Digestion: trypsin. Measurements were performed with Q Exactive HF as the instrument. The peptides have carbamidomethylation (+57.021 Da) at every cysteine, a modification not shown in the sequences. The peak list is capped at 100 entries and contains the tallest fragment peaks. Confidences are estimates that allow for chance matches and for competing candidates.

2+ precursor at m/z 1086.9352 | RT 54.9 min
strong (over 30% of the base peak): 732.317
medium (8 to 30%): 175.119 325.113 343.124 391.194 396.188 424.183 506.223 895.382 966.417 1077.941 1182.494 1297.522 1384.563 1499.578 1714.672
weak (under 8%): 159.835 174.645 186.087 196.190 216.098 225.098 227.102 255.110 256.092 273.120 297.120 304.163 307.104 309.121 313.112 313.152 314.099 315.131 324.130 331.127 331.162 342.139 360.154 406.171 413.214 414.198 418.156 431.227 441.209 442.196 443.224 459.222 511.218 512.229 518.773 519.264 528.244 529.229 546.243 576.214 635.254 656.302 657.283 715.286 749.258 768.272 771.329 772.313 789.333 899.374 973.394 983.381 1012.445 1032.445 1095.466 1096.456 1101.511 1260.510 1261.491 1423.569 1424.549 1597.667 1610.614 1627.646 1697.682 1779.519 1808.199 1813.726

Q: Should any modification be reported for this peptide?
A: No.

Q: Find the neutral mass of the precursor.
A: From (m/z − 1.00728) × 2 we get 2171.856 Da.

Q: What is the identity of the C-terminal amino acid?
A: R, arginine.

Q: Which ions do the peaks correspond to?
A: 175.119 [y1], 186.087 [b2], 216.098 [internal SQ], 227.102 [internal PE], 255.110 [b3-H2O], 256.092 [b3-NH3], 273.120 [b3], 304.163 [y2], 313.112 [internal SQD-H2O], 331.127 [internal SQD], 331.162 [internal GSSV], 342.139 [b4-H2O], 343.124 [b4-NH3], 360.154 [b4], 391.194 [y3], 418.156 [internal SQDS], 431.227 [a5], 441.209 [b5-H2O], 442.196 [b5-NH3], 459.222 [b5], 506.223 [y4], 528.244 [b6-H2O], 529.229 [b6-NH3], 656.302 [b7-H2O], 657.283 [b7-NH3], 715.286 [y6-NH3], 732.317 [y6], 771.329 [b8-H2O], 772.313 [b8-NH3], 789.333 [b8], 895.382 [y7], 966.417 [y8], 973.394 [b10-H2O], 1077.941 [precursor-H2O 2+], 1095.466 [y9], 1182.494 [y10], 1260.510 [b13-H2O], 1261.491 [b13-NH3], 1297.522 [y11], 1384.563 [y12], 1423.569 [b14-H2O], 1424.549 [b14-NH3], 1499.578 [y13], 1610.614 [y14-NH3], 1627.646 [y14], 1714.672 [y15], 1813.726 [y16]

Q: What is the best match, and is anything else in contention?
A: QGSSVSQDSDSEAYPEDSER, fairly high, 90%

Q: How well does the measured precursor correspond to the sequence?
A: The error is -7.7 ppm, given a calculated m/z of 1086.9436.

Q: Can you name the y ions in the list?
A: y1, y2, y3, y4, y6, y7, y8, y9, y10, y11, y12, y13, y14, y15 and y16.